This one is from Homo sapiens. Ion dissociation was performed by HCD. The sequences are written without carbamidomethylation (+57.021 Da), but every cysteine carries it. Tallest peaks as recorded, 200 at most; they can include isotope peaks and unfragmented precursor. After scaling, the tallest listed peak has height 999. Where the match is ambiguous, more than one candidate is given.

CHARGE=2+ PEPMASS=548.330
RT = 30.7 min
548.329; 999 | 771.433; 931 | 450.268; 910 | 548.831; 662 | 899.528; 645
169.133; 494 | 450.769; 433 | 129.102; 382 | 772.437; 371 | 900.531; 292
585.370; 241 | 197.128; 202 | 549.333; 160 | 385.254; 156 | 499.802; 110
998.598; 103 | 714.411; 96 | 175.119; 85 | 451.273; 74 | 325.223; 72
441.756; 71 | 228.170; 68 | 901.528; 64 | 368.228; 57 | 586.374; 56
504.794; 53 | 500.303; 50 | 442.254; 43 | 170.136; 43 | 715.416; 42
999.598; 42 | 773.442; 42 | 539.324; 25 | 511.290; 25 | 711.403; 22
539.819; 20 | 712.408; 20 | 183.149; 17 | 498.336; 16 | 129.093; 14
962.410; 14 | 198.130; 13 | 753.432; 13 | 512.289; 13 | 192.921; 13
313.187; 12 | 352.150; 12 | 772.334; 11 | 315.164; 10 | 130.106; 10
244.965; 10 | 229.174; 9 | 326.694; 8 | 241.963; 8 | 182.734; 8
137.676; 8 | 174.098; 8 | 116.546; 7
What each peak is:
m/z 175.12: y1 +R
m/z 385.25: y3 +PI
m/z 498.34: y4 +I
m/z 585.37: y5 +S
m/z 714.41: y6 +E
m/z 771.43: y7 +G
m/z 899.53: y8 +K
m/z 450.27: y8++
m/z 998.60: y9 +V
m/z 499.80: y9++
m/z 197.13: b2 +PV
m/z 325.22: b3 +K
m/z 511.29: b5 +GE
m/z 711.40: b7 +SI
m/z 368.23: y3-NH3
m/z 441.76: y8-NH3++
m/z 169.13: a2
m/z 539.32: p-H2O++
m/z 539.82: p-NH3++
m/z 548.33: p++
m/z 228.17: internal VK
m/z 315.16: internal KGE
m/z 170.14: a2 iso1
m/z 198.13: b2 iso1
m/z 229.17: internal VK iso1
m/z 442.25: y8-NH3++ iso1
m/z 450.77: y8++ iso1
m/z 451.27: y8++ iso2
m/z 500.30: y9++ iso1
m/z 512.29: b5 iso1
m/z 548.83: p++ iso1
m/z 549.33: p++ iso2
m/z 586.37: y5 iso1
m/z 712.41: b7 iso1
m/z 715.42: y6 iso1
m/z 772.44: y7 iso1
m/z 773.44: y7 iso2
m/z 900.53: y8 iso1
m/z 901.53: y8 iso2
m/z 999.60: y9 iso1
Proposed sequence: PVKGESIPIR
Match probability: 0.99
Next best: none close
Modifications: none | Theoretical neutral mass: 1094.6448 Da | Matched intensity: 93% | Source protein: Vacuolar protein sorting-associated protein 26A (VPS26A, O75436) | Residues: 240-249 | Species: Homo sapiens | Neutral mass: 1094.645 Da | Residues the ladder does not order: P8-I9